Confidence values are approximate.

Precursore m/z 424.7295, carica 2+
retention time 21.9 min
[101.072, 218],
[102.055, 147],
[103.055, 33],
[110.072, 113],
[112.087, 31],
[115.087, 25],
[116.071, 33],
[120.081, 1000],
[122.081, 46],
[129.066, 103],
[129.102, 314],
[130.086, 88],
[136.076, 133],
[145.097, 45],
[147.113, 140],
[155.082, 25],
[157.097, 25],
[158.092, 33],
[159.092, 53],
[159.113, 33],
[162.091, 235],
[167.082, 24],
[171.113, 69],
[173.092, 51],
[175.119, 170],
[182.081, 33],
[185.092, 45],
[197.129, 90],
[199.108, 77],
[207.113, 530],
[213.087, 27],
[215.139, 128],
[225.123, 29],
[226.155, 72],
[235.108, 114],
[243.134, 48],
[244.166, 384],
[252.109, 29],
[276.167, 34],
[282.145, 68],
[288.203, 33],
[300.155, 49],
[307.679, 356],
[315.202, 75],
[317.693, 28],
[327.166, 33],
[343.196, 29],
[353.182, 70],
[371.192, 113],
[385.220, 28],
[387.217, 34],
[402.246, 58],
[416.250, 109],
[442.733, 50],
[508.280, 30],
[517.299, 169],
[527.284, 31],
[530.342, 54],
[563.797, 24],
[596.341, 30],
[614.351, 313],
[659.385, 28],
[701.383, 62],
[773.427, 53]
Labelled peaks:
y1 +K	147.113
y2 +P	244.166
y3 +A	315.202
y4 +T	416.250
y5 +T	517.299
y6 +P	614.351
y6++	307.679
y7 +S	701.383
b2 +FS	235.108
y1-H2O	129.102
y1-NH3	130.086
y2-H2O	226.155
y6-H2O	596.341
a2	207.113
TA-CO internal	145.097
TA-H2O internal	155.082
SP-CO internal	157.097
SP-H2O internal	167.082
PT-CO internal	171.113
TA internal	173.092
SP internal	185.092
PT internal	199.108
PTT-H2O internal	282.145
PTT internal	300.155
PTTA internal	371.192
Imm-F	120.081
First choice: FSPTTAPK
P(correct): 99%
Also possible: none found
Modifications: none | Molecular formula: C39H61N9O12 | Mass error: +0.6 ppm | Intensity explained: 64% | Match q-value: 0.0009

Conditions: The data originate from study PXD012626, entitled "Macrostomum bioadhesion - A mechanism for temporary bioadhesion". Sample species: Macrostomum lignano. Experimental condition: strain: DV1. For digestion, trypsin was used. Instrument used: Q Exactive. Fragmentation used: HCD.